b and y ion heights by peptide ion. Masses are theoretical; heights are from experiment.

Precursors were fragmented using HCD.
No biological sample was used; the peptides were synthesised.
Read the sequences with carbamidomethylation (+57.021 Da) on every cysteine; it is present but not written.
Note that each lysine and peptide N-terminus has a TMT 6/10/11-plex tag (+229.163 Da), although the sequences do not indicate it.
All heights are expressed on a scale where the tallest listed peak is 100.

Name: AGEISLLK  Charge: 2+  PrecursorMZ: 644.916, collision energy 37
301.207 (39)[b1]  358.229 (17)[b2]  376.276 (88)[y1]  487.271 (100)[b3]  489.360 (48)[y2]
600.355 (45)[b4]  602.444 (24)[y3]  687.387 (63)[b5]  689.476 (63)[y4]  800.472 (61)[b6]
802.560 (31)[y5]  913.556 (44)[b7]  988.624 (36)[y7]

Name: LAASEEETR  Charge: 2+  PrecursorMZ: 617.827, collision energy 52
175.119 (100)[y1]  276.167 (83)[y2]  343.254 (62)[b1]  405.209 (15)[y3]  414.291 (62)[b2]
485.328 (47)[b3]  534.252 (8)[y4]  572.361 (36)[b4]  701.403 (21)[b5]  750.326 (2)[y6]
821.364 (3)[y7]  830.446 (6)[b6]  892.401 (5)[y8]

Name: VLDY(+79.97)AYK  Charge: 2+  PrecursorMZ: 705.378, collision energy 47
329.239 (100)[b1]  376.276 (54)[y1]  442.323 (21)[b2]  539.339 (22)[y2]  557.350 (72)[b3]
610.376 (10)[y3]  800.379 (10)[b4]  853.406 (4)[y4]  871.416 (3)[b5]  968.433 (2)[y5]
1081.517 (1)[y6]

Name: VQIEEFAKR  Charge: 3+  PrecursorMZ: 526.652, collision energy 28
175.119 (34)[y1]  266.692 (2)[y2++]  302.211 (2)[y3++]  329.239 (17)[b1]  375.745 (100)[y4++]
440.266 (78)[y5++]  457.297 (19)[b2]  504.787 (4)[y6++]  561.329 (6)[y7++]  570.381 (18)[b3]
625.359 (18)[y8++]  699.424 (31)[b4]  702.419 (24)[b8++]  828.466 (28)[b5]  975.535 (2)[b6]

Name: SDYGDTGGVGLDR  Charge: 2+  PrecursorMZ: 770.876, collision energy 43
175.119 (100)[y1]  290.146 (8)[y2]  317.202 (18)[b1]  403.230 (3)[y3]  432.229 (71)[b2]
460.251 (8)[y4]  559.320 (3)[y5]  595.292 (11)[b3]  616.341 (4)[y6]  652.314 (10)[b4]
673.363 (11)[y7]  767.341 (42)[b5]  774.410 (60)[y8]  868.389 (5)[b6]  889.437 (3)[y9]
925.410 (9)[b7]  946.459 (5)[y10]  982.432 (26)[b8]  1081.500 (5)[b9]  1109.522 (19)[y11]
1138.521 (5)[b10]  1224.549 (3)[y12]  1366.632 (4)[b12]

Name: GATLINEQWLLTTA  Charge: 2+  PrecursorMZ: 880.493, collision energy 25
191.103 (11)[y2]  292.150 (11)[y3]  405.234 (11)[y4]  685.445 (36)[b5]  799.488 (11)[b6]
928.530 (17)[b7]  1056.589 (100)[b8]  1242.668 (33)[b9]  1355.752 (31)[b10]  1468.836 (22)[b11]

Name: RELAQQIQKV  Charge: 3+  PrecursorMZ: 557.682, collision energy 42
118.086 (3)[y1]  193.639 (9)[b1++]  258.161 (27)[b2++]  302.205 (2)[y3++]  314.703 (12)[b3++]
350.221 (20)[b4++]  386.271 (19)[b1]  414.250 (67)[b5++]  475.344 (76)[y2]  478.280 (100)[b6++]
515.314 (8)[b2]  534.822 (19)[b7++]  598.851 (16)[b8++]  603.403 (76)[y3]  628.398 (8)[b3]
699.435 (22)[b4]  716.487 (30)[y4]  827.494 (30)[b5]  844.545 (10)[y5]  955.552 (19)[b6]
972.604 (2)[y6]  1043.641 (2)[y7]  1068.636 (4)[b7]  1196.695 (5)[b8]

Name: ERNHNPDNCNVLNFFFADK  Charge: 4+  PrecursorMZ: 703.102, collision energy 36
355.208 (3)[y4++]  359.213 (4)[b1]  364.851 (2)[b7+++]  376.276 (64)[y1]  383.712 (2)[b4++]
440.733 (7)[b5++]  456.209 (5)[b9+++]  491.303 (43)[y2]  494.223 (19)[b10+++]  527.246 (17)[b11+++]
546.773 (11)[b7++]  562.340 (68)[y3]  602.955 (5)[b13+++]  603.794 (10)[b8++]  651.978 (25)[b14+++]
683.810 (13)[b9++]  709.408 (71)[y4]  740.831 (100)[b10++]  766.416 (3)[b4]  790.365 (79)[b11++]
802.411 (4)[y11++]  846.907 (28)[b12++]  856.477 (28)[y5]  880.459 (9)[b5]  903.929 (69)[b13++]
977.463 (17)[b14++]  1003.545 (7)[y6]  1092.538 (7)[b7]  1117.588 (8)[y7]

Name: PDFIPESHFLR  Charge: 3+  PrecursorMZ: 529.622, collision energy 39
175.119 (12)[y1]  286.669 (8)[y4++]  288.203 (5)[y2]  330.185 (6)[y5++]  394.706 (1)[y6++]
435.271 (15)[y3]  442.250 (100)[b2]  572.330 (10)[y4]  589.318 (89)[b3]  659.362 (28)[y5]
702.402 (21)[b4]  788.405 (14)[y6]  885.458 (39)[y7]  928.498 (1)[b6]

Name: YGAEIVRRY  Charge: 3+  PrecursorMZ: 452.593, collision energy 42
182.081 (3)[y1]  338.182 (16)[y2]  353.722 (13)[y5++]  393.234 (29)[b1]  450.255 (96)[b2]
482.272 (32)[y8++]  521.292 (100)[b3]  593.352 (2)[y4]  650.335 (89)[b4]  763.419 (8)[b5]
862.487 (4)[b6]  963.537 (6)[y8]

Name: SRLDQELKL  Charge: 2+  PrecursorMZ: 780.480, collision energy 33
317.202 (1)[b1]  473.303 (10)[b2]  479.761 (3)[b6++]  489.360 (13)[y2]  586.387 (4)[b3]
602.444 (23)[y3]  622.382 (4)[y8++]  701.414 (100)[b4]  714.932 (64)[b8++]  731.486 (4)[y4]
829.473 (4)[b5]  859.545 (62)[y5]  958.516 (14)[b6]  974.572 (4)[y6]  1071.600 (5)[b7]
1087.656 (5)[y7]

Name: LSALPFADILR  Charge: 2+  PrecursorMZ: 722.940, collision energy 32
175.119 (44)[y1]  288.203 (4)[y2]  343.254 (42)[b1]  401.287 (85)[y3]  430.286 (20)[b2]
501.323 (37)[b3]  516.314 (4)[y4]  587.351 (2)[y5]  614.407 (100)[b4]  711.460 (2)[b5]
734.420 (4)[y6]  831.472 (69)[y7]  858.529 (7)[b6]  929.566 (7)[b7]  944.556 (15)[y8]
1015.594 (14)[y9]  1044.593 (78)[b8]  1102.625 (55)[y10]  1157.677 (15)[b9]  1270.761 (17)[b10]

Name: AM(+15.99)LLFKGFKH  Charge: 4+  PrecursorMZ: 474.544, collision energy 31
156.077 (55)[y1]  257.171 (11)[y2++]  301.207 (9)[b1]  330.705 (6)[y3++]  359.216 (13)[y4++]
407.922 (7)[y6+++]  448.243 (27)[b2]  513.335 (23)[y2]  537.845 (46)[y5++]  561.327 (47)[b3]
580.700 (83)[b9+++]  589.872 (9)[b6++]  611.379 (100)[y6++]  618.383 (12)[b7++]  660.403 (11)[y3]
667.921 (14)[y7++]  674.411 (13)[b4]  717.424 (17)[y4]